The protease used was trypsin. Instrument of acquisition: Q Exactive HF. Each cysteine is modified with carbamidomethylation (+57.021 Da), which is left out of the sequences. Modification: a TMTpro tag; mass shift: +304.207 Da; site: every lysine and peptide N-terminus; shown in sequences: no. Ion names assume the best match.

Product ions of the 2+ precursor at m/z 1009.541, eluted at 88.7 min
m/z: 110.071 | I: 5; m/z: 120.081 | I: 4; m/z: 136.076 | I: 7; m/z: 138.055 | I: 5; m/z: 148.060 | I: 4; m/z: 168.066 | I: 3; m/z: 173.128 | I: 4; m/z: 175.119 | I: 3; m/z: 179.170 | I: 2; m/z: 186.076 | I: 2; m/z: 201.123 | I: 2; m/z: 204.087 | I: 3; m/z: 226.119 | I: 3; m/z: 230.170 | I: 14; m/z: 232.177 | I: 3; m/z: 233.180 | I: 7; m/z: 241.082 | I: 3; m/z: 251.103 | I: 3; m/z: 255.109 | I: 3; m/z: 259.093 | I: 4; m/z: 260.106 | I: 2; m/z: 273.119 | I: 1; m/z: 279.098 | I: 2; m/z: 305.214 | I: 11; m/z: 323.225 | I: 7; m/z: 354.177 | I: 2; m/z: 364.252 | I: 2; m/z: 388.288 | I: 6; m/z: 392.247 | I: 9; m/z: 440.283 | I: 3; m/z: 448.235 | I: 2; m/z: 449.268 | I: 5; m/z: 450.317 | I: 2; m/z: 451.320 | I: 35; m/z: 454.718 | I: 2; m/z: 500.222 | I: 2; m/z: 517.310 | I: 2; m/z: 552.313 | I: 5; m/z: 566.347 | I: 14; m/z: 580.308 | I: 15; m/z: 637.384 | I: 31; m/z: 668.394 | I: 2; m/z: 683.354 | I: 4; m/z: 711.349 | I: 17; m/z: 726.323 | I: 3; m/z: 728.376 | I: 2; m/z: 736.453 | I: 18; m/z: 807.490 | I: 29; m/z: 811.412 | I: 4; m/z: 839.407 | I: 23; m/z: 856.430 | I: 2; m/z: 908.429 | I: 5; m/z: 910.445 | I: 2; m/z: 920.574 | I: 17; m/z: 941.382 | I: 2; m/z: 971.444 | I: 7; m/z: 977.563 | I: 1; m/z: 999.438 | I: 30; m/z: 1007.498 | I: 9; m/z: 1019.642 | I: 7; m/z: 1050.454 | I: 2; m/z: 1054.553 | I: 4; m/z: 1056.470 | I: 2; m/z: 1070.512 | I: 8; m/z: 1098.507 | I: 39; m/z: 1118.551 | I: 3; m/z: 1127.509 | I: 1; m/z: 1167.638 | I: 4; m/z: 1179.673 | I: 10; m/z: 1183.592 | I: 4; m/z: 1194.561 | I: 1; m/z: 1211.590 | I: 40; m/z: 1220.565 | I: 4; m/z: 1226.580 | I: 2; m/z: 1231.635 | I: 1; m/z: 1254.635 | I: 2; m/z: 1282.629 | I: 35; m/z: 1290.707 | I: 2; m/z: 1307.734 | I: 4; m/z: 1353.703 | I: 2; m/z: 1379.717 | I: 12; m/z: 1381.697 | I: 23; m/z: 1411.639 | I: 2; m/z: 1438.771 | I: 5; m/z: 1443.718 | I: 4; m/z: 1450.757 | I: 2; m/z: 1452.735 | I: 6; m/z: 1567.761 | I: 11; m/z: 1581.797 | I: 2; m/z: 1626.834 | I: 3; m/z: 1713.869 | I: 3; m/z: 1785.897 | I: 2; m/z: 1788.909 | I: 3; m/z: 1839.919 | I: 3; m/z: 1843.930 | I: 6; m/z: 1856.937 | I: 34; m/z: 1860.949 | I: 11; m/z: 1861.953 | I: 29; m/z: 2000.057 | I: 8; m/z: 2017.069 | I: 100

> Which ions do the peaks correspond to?
- 451.320: y1
- 566.347: y2
- 637.384: y3
- 736.453: y4
- 807.490: y5
- 920.574: y6
- 1019.642: y7
- 1179.673: y8
- 1307.734: y9
- 1438.771: y10
- 1626.834: y12
- 392.247: b1
- 449.268: b2
- 580.308: b3
- 711.349: b4
- 839.407: b5
- 999.438: b6
- 1098.507: b7
- 1211.590: b8
- 1282.629: b9
- 1381.697: b10
- 1452.735: b11
- 1567.761: b12
- 1290.707: y9-NH3
- 1194.561: b8-NH3
- 364.252: a1
- 552.313: a3
- 683.354: a4
- 811.412: a5
- 971.444: a6
- 1070.512: a7
- 1183.592: a8
- 1254.635: a9
- 1353.703: a10
- 260.106: int(MQ)
- 305.214: whole tag

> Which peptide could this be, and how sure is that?
SGMMQCVIAVADK 0.99

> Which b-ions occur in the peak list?
b1, b2, b3, b4, b5, b6, b7, b8, b9, b10, b11 and b12.